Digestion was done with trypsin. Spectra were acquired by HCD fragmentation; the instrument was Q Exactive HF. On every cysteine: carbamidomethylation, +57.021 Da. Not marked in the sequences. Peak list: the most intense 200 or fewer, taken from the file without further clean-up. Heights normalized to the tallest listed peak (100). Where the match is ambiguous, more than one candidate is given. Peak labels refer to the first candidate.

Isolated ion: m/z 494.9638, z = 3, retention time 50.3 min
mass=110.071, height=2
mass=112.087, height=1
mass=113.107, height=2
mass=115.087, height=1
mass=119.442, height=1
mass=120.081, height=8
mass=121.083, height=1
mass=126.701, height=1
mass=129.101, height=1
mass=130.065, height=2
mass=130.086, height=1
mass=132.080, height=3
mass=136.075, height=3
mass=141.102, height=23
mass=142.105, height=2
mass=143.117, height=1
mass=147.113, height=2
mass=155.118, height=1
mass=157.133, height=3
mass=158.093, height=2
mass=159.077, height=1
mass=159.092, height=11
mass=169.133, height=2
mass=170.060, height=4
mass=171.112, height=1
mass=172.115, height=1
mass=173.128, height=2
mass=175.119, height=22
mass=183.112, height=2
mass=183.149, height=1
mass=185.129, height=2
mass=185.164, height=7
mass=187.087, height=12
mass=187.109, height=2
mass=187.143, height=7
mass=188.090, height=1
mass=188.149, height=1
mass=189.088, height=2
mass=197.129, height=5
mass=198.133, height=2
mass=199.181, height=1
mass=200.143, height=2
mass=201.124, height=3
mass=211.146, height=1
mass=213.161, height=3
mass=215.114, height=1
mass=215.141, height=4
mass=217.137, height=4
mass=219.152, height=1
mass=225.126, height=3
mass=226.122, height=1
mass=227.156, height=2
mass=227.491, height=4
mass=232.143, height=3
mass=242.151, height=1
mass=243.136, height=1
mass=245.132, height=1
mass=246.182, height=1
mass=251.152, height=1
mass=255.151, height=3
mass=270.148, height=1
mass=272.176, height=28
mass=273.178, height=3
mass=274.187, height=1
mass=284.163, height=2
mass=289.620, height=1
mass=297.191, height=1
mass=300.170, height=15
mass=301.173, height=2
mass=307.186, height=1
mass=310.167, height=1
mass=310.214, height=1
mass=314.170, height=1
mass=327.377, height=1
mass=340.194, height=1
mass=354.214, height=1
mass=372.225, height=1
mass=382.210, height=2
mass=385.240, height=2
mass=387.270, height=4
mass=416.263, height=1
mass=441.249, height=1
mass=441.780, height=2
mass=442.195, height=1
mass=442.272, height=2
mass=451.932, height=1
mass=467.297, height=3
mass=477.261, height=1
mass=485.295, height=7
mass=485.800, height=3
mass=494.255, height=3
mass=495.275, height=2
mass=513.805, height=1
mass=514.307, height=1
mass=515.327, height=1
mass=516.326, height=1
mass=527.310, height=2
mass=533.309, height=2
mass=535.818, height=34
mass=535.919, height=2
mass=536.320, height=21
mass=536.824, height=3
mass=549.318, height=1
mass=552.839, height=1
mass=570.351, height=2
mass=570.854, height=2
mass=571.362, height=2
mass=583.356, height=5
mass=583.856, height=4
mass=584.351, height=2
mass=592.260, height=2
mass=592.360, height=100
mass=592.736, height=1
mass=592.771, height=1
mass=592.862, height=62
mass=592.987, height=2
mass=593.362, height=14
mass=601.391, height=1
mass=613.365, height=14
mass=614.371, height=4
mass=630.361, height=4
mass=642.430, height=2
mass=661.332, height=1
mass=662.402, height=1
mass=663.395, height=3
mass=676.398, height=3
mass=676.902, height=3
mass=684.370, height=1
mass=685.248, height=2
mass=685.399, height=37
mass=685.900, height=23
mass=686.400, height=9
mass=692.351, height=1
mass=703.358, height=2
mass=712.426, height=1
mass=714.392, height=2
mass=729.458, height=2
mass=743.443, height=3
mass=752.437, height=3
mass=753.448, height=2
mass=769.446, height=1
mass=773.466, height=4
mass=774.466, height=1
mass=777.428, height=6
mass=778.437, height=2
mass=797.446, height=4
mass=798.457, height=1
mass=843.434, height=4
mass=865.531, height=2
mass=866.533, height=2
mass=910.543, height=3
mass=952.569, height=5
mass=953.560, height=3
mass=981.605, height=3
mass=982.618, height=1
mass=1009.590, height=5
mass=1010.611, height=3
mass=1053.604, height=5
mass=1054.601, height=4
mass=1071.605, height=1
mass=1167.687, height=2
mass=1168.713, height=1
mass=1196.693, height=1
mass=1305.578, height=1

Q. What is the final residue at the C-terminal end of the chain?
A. Arginine [R].

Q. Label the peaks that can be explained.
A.
175.12 → y1+ +R
274.19 → y2+ +V
387.27 → y3+ +L
613.37 → y5+ +PE
307.19 → y5++
385.24 → y6++ +R
441.78 → y7++ +L
485.30 → y8++ +S
535.82 → y9++ +T
592.36 → y10++ +L
685.40 → y11++ +W
300.17 → b2+ +LW
158.09 → y1-NH3+
752.44 → y6-NH3+
865.53 → y7-NH3+
1053.60 → y9-NH3+
527.31 → y9-NH3++
583.36 → y10-H2O++
676.40 → y11-H2O++
272.18 → a2+
173.13 → internal SL-CO
183.11 → internal SL-H2O
185.16 → internal LV-CO
189.09 → internal TS
201.12 → internal SL
213.16 → internal LV
112.09 → immonium R-NH3
159.09 → immonium W
273.18 → a2+ isotope
301.17 → b2+ isotope
485.80 → y8++ isotope
536.32 → y9++ isotope
536.82 → y9++ 2nd isotope
583.86 → y10-H2O++ isotope
592.86 → y10++ isotope
593.36 → y10++ 2nd isotope
614.37 → y5+ isotope
676.90 → y11-H2O++ isotope
685.90 → y11++ isotope
686.40 → y11++ 2nd isotope
866.53 → y7-NH3+ isotope
1054.60 → y9-NH3+ isotope

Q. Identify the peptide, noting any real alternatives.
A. LWLTSLRPELVR
P(correct): 99%
Also possible: none

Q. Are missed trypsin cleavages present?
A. None present.

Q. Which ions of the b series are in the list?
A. b2.

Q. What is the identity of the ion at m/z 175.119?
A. Assignment for m/z 175.119: y1+, i.e. the last residue (R), charge 1+.